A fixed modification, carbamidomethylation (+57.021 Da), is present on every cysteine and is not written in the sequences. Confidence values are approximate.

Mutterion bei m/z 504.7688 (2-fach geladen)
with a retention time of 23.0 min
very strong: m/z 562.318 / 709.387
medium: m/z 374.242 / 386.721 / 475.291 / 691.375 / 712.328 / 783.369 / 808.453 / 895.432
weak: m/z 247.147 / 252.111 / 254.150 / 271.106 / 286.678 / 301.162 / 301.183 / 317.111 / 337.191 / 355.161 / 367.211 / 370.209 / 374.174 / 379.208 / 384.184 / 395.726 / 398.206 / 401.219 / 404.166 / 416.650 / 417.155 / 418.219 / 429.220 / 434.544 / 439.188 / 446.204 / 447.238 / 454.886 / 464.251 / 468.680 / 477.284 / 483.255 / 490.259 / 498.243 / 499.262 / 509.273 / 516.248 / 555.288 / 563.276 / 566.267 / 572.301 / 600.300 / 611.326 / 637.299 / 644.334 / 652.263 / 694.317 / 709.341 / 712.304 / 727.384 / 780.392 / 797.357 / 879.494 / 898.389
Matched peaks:
374.242  y_4
475.291  y_5 +T
562.318  y_6 +S
709.387  y_7 +F
808.453  y_8 +V
879.494  y_9 +A
691.375  y_7-H2O
395.726  y_8-H2O 2+
429.220  b_4-H2O
516.248  b_5-H2O
Hits:
* EAVFSTGVAK (99%)
PTMs: none; Molecular formula: C45H73N11O15; Monoisotopic mass: 1007.5288 Da; Cleavages seen: 6 of 9; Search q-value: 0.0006; Measured neutral mass: 1007.523 Da; Order not fixed by the main ion series: G7-K10

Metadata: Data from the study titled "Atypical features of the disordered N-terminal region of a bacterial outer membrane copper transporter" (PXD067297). Organism of origin: Caulobacter vibrioides NA1000. The peptides result from digestion with trypsin. Instrument of acquisition: timsTOF Pro.